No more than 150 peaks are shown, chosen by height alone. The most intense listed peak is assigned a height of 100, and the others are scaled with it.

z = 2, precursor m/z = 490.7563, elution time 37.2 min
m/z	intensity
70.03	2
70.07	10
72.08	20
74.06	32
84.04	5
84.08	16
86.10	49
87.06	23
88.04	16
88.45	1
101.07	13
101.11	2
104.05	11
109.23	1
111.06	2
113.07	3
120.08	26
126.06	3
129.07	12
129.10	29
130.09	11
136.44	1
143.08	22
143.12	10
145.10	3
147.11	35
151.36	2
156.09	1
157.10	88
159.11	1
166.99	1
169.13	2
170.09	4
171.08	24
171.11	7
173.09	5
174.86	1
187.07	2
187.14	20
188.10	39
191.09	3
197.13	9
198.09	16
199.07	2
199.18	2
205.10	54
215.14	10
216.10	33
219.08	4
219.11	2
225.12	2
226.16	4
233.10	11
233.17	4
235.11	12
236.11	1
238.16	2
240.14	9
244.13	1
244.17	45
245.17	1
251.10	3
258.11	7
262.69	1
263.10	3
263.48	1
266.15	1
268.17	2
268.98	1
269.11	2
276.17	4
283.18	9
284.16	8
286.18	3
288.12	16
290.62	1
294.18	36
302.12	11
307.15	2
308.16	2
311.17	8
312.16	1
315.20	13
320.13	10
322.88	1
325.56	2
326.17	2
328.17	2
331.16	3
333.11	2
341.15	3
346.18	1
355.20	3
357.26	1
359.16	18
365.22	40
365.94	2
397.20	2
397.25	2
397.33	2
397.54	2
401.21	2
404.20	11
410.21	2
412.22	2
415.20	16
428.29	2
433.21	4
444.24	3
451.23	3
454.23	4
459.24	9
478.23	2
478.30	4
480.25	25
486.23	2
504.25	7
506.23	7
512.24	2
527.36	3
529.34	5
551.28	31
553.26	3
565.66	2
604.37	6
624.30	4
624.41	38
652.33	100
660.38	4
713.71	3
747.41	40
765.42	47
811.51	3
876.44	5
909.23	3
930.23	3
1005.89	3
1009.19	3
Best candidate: NTLTADAFK
Posterior probability: 99%
Mods: none | Formula: C43H69N11O15 | Error: +0.6 ppm | Matched intensity: 53% | Bonds covered: 7 of 8 | Protein: Leucine Rich Repeat protein (FUT82_15790, A0A0B7H2V0) | Position in protein: 219-227 | Neutral mass: 979.498 Da | Order not shown by the fragments: N1-T2
Labelled peaks:
74.06 → imm T
84.08 → imm K-NH3
86.10 → imm L/I
87.06 → a1
88.04 → imm D
101.11 → imm K
120.08 → imm F
129.10 → y1-H2O
130.09 → y1-NH3
145.10 → internal-TA-CO
147.11 → y1
173.09 → internal-TA
187.07 → internal-AD
187.14 → internal-TL-CO
188.10 → a2
197.13 → internal-TL-H2O
198.09 → b2-H2O
199.07 → b2-NH3
215.14 → internal-TL
216.10 → b2
219.11 → internal-AF
258.11 → internal-ADA
268.17 → internal-LTA-H2O
276.17 → y2-H2O
286.18 → internal-LTA
288.12 → internal-TAD
294.18 → y2
311.17 → b3-H2O
312.16 → b3-NH3
359.16 → internal-TADA
365.22 → y3
401.21 → internal-LTAD
412.22 → b4-H2O
480.25 → y4
551.28 → y5
652.33 → y6
747.41 → y7-H2O
765.42 → y7
Probable second peptide in the scan: TMSMTLAPK, charge 2, m/z 490.25; its peaks: b2 233.10, y2 244.17, y3 315.20, b3 320.13, y4 428.29, y5 529.34, y6 660.38

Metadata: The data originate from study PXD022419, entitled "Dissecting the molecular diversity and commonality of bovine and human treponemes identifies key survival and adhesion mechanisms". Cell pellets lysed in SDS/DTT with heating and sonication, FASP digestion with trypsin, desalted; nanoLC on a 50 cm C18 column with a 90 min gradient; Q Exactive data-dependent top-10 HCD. Sample details: organism: Treponema phagedenis; material: cell pellet. Proteolytic enzyme: trypsin. The experiment used Q Exactive as its mass spectrometer.